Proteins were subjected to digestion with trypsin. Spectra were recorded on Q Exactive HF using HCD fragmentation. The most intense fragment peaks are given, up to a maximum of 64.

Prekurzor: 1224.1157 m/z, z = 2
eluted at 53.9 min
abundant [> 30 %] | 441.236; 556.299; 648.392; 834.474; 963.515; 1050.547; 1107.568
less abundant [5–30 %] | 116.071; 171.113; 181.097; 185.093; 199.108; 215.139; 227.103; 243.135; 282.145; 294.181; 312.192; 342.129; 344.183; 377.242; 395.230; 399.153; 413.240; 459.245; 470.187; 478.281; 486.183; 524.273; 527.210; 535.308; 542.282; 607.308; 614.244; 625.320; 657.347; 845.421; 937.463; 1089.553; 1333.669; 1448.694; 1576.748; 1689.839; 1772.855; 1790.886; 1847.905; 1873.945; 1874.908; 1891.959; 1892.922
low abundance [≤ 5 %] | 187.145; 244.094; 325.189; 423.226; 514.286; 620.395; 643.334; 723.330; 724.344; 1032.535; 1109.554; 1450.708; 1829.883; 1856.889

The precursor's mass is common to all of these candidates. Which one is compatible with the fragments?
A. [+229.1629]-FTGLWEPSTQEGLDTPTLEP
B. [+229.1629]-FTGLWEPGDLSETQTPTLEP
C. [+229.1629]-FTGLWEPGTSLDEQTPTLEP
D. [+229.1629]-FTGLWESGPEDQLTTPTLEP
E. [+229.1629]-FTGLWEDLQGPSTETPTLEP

Option D: [+229.1629]-FTGLWESGPEDQLTTPTLEP.

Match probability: 99%
Annotated peaks: 441.236 [y4-H2O], 963.515 [b6], 556.299 [y5], 1050.547 [b7], 1107.568 [b8], 834.474 [b5], 648.392 [b4], 227.103 [y2-H2O], 181.097 [int. TP-H2O], 294.181 [int. PTL-H2O], 199.108 [int. TP], 1448.694 [b11], 413.240 [int. LTTP], 312.192 [int. PTL], 1689.839 [b13], 1576.748 [b12], 243.135 [int. LE], 116.071 [y1], 1790.886 [b14], 1333.669 [b10], 1874.908 [b15-NH3], 171.113 [int. GL], 470.187 [int. PEDQ], 215.139 [int. LT], 342.129 [int. PED], 344.183 [int. TLE], 377.242 [b1], 459.245 [y4], 399.153 [int. GPED], 1089.553 [b8-H2O], 657.347 [y6], 1772.855 [b14-H2O], 535.308 [b3], 1032.535 [b7-H2O], 244.094 [int. DQ], 620.395 [a4], 187.145 [int. LT-CO]